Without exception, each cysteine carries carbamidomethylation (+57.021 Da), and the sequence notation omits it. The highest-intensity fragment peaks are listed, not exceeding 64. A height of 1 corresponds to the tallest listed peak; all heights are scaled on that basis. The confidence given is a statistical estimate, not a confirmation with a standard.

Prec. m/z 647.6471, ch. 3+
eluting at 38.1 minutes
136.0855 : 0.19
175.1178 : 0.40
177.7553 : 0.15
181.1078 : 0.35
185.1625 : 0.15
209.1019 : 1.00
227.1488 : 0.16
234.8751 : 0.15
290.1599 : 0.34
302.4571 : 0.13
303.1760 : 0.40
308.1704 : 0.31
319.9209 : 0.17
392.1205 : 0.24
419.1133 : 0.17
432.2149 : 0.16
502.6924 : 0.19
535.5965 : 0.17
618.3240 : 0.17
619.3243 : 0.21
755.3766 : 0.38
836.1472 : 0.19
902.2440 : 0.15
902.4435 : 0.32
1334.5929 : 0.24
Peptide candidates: {"HAVISVGCSQFHSVEQR": "almost certain, 99%"}
Molecular formula: C82H129N27O26S
Theoretical neutral mass: 1939.9323 Da
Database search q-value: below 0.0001
Observed mass: 1939.919 Da
Residues the ladder does not order: H1-A2, I4-V6, G7-Q10, S13-V14
Identified fragments: y1 = 175.1178, a2 = 181.1078, b2 = 209.1019, b3-H2O = 290.1599, y2 = 303.1760, b3 = 308.1704, y3 = 432.2149, y5 = 618.3240, y6 = 755.3766, y7 = 902.4435, y11 = 1334.5929

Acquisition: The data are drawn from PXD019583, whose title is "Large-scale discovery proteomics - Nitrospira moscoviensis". Sample origin: Nitrospira moscoviensis. Recorded for this sample: run type: fraction series; strain: M-1; genome: NZ_CP011801.1; material: cells; medium: NOB mineral salts medium with nitrite; setting: membrane bioreactor, steady state; extract: soluble protein fraction, high pH reversed-phase fractionated; fraction: high pH fraction 8. Protease: trypsin. The mass spectrometer was Q Exactive.